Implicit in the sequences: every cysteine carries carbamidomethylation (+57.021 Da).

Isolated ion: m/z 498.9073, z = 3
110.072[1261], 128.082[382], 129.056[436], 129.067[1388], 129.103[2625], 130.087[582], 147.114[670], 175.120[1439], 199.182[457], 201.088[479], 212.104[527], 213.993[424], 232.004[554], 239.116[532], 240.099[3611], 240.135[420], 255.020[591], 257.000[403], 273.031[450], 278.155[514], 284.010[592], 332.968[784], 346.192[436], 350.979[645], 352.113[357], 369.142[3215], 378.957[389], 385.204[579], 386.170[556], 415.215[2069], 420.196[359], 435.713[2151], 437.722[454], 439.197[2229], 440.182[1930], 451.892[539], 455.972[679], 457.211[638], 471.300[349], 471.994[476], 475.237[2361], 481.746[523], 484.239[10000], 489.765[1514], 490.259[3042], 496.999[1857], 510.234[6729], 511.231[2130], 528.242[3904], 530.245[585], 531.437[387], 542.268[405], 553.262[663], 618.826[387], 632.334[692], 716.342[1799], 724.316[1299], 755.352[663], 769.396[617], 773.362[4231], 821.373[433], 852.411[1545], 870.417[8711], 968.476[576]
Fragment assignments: y9^2+ (484.239), y8 (870.417), b5-18 (510.234), y7 (773.362), b5 (528.242), b2-17 (240.099), b3-17 (369.142), y1-18 (129.103), y9-18^2+ (475.237), b4-18 (439.197), y8^2+ (435.713), y3 (415.215), b4-17 (440.182), y6 (716.342), y8-18 (852.411), imm. H (110.072), y1 (147.114), y7-18 (755.352), int PPGSVD (553.262), b4 (457.211), y4 (530.245), y1-17 (130.087), b3 (386.170), b2-18 (239.116), y2 (278.155), int EA (201.088), int AAP (240.135)
Likeliest peptide: QQEAAPPGSVDHMK
How sure: 99%
Competing matches: -
Precursor error: +4.5 ppm
Intensity explained: 70%
Source protein: Cingulin (CGN, Q9P2M7)
Residues: 302-315
Taxon: Homo sapiens
Neutral mass: 1493.700 Da
Residues the ladder does not order: Q1-E3, S9-V10

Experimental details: Sample organism: Homo sapiens. These are HCD spectra.